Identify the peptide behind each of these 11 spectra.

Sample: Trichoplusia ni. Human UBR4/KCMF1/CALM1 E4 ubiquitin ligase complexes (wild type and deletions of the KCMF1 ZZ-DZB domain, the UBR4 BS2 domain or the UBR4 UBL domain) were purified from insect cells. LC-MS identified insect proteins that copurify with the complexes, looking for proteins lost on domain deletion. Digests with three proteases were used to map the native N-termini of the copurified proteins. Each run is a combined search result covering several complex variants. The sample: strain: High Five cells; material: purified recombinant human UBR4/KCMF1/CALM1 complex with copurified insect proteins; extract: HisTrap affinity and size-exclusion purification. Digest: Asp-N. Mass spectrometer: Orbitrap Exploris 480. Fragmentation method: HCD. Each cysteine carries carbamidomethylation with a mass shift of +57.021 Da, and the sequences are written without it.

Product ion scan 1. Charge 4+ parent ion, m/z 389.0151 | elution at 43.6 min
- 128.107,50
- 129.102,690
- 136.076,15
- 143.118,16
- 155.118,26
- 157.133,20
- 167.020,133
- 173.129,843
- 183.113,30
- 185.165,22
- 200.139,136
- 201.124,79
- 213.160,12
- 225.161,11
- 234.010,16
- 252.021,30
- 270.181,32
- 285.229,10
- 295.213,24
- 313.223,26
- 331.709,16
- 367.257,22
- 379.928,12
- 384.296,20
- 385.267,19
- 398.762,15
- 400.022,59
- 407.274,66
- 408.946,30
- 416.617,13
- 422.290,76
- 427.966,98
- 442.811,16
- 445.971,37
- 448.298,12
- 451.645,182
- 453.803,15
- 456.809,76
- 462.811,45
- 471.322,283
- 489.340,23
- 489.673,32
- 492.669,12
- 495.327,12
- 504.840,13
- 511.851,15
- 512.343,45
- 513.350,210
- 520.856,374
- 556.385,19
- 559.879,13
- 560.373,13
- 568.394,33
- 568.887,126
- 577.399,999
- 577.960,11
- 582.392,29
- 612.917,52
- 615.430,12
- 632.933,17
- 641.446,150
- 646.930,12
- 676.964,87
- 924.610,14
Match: SIAKLVGIRAKRLK, 0.99
Modifications: none
Formula: C70H133N23O16
Peak labels: [(615.430, "y5"), (442.811, "y7++"), (471.322, "y8++"), (520.856, "y9++"), (577.399, "y10++"), (385.267, "y10+++"), (641.446, "y11++"), (427.966, "y11+++"), (676.964, "y12++"), (451.645, "y12+++"), (489.340, "y13+++"), (367.257, "y13++++"), (201.124, "b2"), (129.102, "y1-H2O"), (200.139, "y3-NH3++"), (924.610, "y8-NH3"), (462.811, "y8-NH3++"), (512.343, "y9-NH3++"), (568.887, "y10-NH3++"), (632.933, "y11-NH3++"), (183.113, "b2-H2O"), (495.327, "b5-H2O"), (560.373, "b11-H2O++"), (173.129, "a2"), (185.165, "internal LV-CO"), (213.160, "internal LV"), (270.181, "internal LVG"), (313.223, "internal IAK"), (489.673, "y13+++ isotope")]

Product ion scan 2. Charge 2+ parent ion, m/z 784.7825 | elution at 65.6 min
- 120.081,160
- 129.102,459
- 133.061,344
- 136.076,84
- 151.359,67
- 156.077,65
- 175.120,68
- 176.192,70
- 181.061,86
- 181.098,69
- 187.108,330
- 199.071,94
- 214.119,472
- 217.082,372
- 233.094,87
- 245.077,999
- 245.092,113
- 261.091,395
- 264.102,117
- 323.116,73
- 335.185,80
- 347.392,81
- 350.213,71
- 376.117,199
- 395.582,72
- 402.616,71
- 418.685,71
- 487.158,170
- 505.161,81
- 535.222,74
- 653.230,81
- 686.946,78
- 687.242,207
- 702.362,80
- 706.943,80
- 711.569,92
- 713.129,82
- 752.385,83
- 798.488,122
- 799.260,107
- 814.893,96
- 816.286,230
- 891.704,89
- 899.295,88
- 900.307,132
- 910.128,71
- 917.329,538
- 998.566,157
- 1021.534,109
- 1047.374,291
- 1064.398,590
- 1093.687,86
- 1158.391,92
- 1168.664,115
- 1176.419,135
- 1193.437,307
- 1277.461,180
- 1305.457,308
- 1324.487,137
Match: DEMEFTEAESNMN, carrying a sodium ion in place of a proton (+21.982 Da) at an undetermined site, 0.90
Peak labels: [(133.061, "y1"), (264.102, "y2"), (687.242, "y6"), (816.286, "y7"), (917.329, "y8"), (1064.398, "y9"), (1193.437, "y10"), (1324.487, "y11"), (245.077, "b2"), (376.117, "b3"), (505.161, "b4"), (1305.457, "b11"), (799.260, "y7-NH3"), (900.307, "y8-NH3"), (1047.374, "y9-NH3"), (1176.419, "y10-NH3"), (217.082, "a2"), (1277.461, "a11"), (233.094, "internal EM-CO"), (261.091, "internal EM"), (120.081, "imm F")]

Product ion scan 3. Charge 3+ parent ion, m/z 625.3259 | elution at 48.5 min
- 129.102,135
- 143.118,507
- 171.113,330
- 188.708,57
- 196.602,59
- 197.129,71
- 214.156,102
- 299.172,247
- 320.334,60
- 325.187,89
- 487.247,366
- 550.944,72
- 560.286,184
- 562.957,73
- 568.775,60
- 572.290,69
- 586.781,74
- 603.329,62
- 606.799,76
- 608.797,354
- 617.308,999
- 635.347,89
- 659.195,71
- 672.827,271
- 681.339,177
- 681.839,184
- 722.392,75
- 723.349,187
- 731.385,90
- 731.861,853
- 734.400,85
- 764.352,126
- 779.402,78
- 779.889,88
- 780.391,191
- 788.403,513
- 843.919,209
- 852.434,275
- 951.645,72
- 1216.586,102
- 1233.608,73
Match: GLQLTQPATQGGYGGRRN, 0.90
Modifications: none
Formula: C78H128N28O26
Peak labels: [(1233.608, "y12"), (617.308, "y12++"), (681.339, "y13++"), (731.861, "y14++"), (788.403, "y15++"), (852.434, "y16++"), (171.113, "b2"), (299.172, "b3"), (1216.586, "y12-NH3"), (608.797, "y12-NH3++"), (672.827, "y13-NH3++"), (723.349, "y14-NH3++"), (779.889, "y15-NH3++"), (843.919, "y16-NH3++"), (143.118, "a2"), (681.839, "y13++ isotope")]

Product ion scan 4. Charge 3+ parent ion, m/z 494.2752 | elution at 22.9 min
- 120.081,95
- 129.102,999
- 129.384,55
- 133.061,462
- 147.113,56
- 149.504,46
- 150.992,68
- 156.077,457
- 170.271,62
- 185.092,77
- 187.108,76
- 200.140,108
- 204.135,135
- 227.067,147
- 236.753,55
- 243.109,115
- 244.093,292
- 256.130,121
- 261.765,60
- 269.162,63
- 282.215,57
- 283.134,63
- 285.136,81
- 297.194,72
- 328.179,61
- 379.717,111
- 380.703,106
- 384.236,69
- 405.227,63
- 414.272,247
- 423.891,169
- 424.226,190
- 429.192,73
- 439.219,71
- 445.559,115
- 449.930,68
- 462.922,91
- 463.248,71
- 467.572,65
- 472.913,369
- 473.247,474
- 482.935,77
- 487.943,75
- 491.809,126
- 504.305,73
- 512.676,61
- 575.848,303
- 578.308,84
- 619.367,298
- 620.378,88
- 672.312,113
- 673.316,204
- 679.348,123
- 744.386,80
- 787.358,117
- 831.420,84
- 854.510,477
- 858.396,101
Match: DQSPAKPNKTPIGK, 0.99
Modifications: none
Formula: C64H109N19O21
Peak labels: [(147.113, "y1"), (204.135, "y2"), (414.272, "y4"), (854.510, "y8"), (491.809, "y9++"), (575.848, "y11++"), (384.236, "y11+++"), (619.367, "y12++"), (244.093, "b2"), (129.102, "y1-H2O"), (187.108, "y2-NH3"), (227.067, "b2-NH3"), (256.130, "internal SPA"), (297.194, "internal PAK")]

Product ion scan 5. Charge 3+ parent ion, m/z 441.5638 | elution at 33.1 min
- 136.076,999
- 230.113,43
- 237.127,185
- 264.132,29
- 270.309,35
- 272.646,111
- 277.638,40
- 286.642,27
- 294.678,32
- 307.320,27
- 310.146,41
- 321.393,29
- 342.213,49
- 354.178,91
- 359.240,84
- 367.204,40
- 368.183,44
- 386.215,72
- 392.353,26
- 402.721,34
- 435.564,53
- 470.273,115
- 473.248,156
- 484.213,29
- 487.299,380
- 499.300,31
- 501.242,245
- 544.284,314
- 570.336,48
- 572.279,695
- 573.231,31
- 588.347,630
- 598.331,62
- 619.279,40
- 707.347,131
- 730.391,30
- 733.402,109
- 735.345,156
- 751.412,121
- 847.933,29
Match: SERGAAYTQRLA, 0.90
Modifications: none
Formula: C55H91N19O19
Peak labels: [(359.240, "y3"), (487.299, "y4"), (588.347, "y5"), (294.678, "y5++"), (751.412, "y6"), (501.242, "b5"), (572.279, "b6"), (286.642, "b6++"), (735.345, "b7"), (342.213, "y3-NH3"), (470.273, "y4-NH3"), (570.336, "y5-H2O"), (733.402, "y6-H2O"), (367.204, "y6-H2O++"), (402.721, "y7-H2O++"), (484.213, "b5-NH3"), (277.638, "b6-H2O++"), (473.248, "a5"), (544.284, "a6"), (707.347, "a7"), (435.564, "parent-H2O+++"), (230.113, "internal TQ"), (386.215, "internal TQR"), (499.300, "internal TQRL"), (136.076, "imm Y")]

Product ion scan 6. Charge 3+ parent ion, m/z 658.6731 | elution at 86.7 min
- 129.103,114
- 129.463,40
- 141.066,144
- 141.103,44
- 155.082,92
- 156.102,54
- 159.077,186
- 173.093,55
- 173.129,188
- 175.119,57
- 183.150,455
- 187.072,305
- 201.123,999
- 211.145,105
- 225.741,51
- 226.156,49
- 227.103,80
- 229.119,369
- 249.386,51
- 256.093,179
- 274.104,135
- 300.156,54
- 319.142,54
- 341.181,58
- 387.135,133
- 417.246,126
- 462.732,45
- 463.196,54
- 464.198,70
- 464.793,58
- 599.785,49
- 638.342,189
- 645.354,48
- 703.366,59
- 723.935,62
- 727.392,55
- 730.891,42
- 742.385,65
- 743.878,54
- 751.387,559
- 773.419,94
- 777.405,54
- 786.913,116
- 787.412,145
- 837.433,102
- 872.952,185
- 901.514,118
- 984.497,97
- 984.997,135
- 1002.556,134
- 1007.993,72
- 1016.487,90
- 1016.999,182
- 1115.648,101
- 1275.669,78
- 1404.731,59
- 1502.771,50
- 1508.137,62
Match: DIATAPECLTKQLDLER selected as M+1, 0.99
Modifications: only the fixed ones
Formula: C83H141N23O30S
Peak labels: [(175.119, "y1"), (417.246, "y3"), (645.354, "y5"), (773.419, "y6"), (901.514, "y7"), (1002.556, "y8"), (1115.648, "y9"), (1275.669, "y10"), (638.342, "y10++"), (1404.731, "y11"), (751.387, "y12++"), (786.913, "y13++"), (837.433, "y14++"), (872.952, "y15++"), (229.119, "b2"), (300.156, "b3"), (742.385, "y12-H2O++"), (201.123, "a2"), (155.082, "internal AT-H2O"), (173.093, "internal AT"), (227.103, "internal PE"), (341.181, "internal ATAP"), (387.135, "internal PEC"), (787.412, "y13++ isotope")]

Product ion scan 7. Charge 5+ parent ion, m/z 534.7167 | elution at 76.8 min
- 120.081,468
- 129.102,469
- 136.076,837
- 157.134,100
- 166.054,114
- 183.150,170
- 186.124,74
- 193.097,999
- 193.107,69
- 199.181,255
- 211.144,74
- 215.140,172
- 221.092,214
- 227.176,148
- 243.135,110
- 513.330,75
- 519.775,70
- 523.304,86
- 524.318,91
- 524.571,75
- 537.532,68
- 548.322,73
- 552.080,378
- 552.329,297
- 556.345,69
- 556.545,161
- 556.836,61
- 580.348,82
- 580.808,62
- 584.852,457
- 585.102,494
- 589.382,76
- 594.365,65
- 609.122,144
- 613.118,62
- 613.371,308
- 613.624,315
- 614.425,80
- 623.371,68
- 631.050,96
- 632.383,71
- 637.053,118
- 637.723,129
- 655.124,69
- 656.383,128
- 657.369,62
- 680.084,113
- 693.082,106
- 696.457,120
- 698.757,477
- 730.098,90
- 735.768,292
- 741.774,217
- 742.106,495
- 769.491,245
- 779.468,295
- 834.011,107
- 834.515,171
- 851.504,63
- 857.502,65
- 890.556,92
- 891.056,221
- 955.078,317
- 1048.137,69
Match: GYILEGKELEFYLRKIKSKRAK, 0.90
Modifications: none
Formula: C124H205N33O32
Peak labels: [(589.382, "y5"), (614.425, "y10++"), (769.491, "y12++"), (513.330, "y12+++"), (834.011, "y13++"), (556.345, "y13+++"), (890.556, "y14++"), (955.078, "y15++"), (637.053, "y15+++"), (698.757, "y17+++"), (741.774, "y18+++"), (779.468, "y19+++"), (221.092, "b2"), (129.102, "y1-H2O"), (193.097, "a2"), (120.081, "imm F"), (136.076, "imm Y"), (742.106, "y18+++ isotope"), (834.515, "y13++ isotope")]

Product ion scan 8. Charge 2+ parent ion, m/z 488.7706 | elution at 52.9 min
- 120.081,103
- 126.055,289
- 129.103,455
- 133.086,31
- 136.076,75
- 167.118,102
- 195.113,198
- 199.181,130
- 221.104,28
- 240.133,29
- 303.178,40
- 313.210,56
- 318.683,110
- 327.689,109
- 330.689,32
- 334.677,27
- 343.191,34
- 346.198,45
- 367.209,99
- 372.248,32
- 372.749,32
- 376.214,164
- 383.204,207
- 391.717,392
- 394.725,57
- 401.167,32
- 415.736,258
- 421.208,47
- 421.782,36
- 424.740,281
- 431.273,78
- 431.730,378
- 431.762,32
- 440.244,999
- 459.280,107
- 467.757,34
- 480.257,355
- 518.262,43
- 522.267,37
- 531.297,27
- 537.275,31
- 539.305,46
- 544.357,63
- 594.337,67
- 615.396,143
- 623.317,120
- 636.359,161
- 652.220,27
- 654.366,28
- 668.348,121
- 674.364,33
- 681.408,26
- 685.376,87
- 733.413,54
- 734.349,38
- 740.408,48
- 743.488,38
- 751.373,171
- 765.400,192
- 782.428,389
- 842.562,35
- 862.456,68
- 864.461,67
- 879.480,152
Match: PPPPERRQ, 0.99
Modifications: none
Formula: C42H69N15O12
Peak labels: [(303.178, "y2"), (459.280, "y3"), (685.376, "y5"), (343.191, "y5++"), (782.428, "y6"), (391.717, "y6++"), (879.480, "y7"), (440.244, "y7++"), (195.113, "b2"), (518.262, "b5"), (674.364, "b6"), (415.736, "b7++"), (668.348, "y5-NH3"), (334.677, "y5-NH3++"), (765.400, "y6-NH3"), (383.204, "y6-NH3++"), (862.456, "y7-NH3"), (431.730, "y7-NH3++"), (167.118, "a2"), (480.257, "parent-NH3++"), (313.210, "internal RR"), (421.208, "internal PPPE"), (539.305, "internal PERR"), (636.359, "internal PPERR"), (733.413, "internal PPPERR")]

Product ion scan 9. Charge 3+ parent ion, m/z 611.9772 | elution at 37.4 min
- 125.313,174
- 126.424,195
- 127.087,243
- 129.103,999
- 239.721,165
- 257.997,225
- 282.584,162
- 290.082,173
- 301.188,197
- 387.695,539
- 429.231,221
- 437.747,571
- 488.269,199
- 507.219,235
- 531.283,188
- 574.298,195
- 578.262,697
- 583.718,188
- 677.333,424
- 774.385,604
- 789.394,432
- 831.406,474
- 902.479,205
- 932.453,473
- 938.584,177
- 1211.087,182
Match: KGEMKGSAITGPVAKECA, 0.90
Modifications: only the fixed ones
Formula: C76H132N22O26S2
Peak labels: [(507.219, "y4"), (578.262, "y5"), (677.333, "y6"), (774.385, "y7"), (387.695, "y7++"), (831.406, "y8"), (932.453, "y9"), (574.298, "b5"), (789.394, "b8"), (902.479, "b9"), (290.082, "internal EC")]

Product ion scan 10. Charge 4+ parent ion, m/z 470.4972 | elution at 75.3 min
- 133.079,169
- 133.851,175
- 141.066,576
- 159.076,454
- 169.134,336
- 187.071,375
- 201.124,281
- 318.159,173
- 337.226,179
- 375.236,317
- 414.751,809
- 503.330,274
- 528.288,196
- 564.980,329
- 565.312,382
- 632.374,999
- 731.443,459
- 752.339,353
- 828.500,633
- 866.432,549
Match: ADLFRSTMEPVEKSLR, 0.90
Modifications: none
Formula: C81H135N23O26S
Peak labels: [(375.236, "y3"), (503.330, "y4"), (632.374, "y5"), (731.443, "y6"), (828.500, "y7"), (414.751, "y7++"), (564.980, "y14+++"), (187.071, "b2"), (159.076, "a2"), (201.124, "internal SL"), (565.312, "y14+++ isotope")]

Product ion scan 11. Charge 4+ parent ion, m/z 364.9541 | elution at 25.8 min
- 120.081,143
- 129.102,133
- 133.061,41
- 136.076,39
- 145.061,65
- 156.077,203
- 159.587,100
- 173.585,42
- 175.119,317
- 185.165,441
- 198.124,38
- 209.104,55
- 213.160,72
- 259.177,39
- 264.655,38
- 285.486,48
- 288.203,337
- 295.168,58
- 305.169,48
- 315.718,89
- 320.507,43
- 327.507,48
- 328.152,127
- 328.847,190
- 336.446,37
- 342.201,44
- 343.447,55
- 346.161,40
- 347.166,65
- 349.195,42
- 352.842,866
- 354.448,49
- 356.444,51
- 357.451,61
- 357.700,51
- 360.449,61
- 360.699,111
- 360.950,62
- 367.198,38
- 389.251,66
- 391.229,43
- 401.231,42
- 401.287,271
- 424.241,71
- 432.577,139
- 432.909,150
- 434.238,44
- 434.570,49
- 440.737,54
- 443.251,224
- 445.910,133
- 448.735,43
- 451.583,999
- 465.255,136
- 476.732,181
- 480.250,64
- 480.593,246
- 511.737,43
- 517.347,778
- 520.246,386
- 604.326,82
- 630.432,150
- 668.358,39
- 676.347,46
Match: SGARRPRCDLLR, 0.99
Modifications: only the fixed ones
Formula: C58H105N25O17S
Peak labels: [(175.119, "y1"), (288.203, "y2"), (401.287, "y3"), (676.347, "y5"), (465.255, "y7++"), (145.061, "b2"), (264.655, "b5++"), (391.229, "b7++"), (352.842, "b9+++"), (520.246, "b9-NH3++"), (360.449, "parent-H2O++++"), (360.699, "parent-NH3++++"), (342.201, "internal DLL"), (360.950, "parent-NH3++++ isotope")]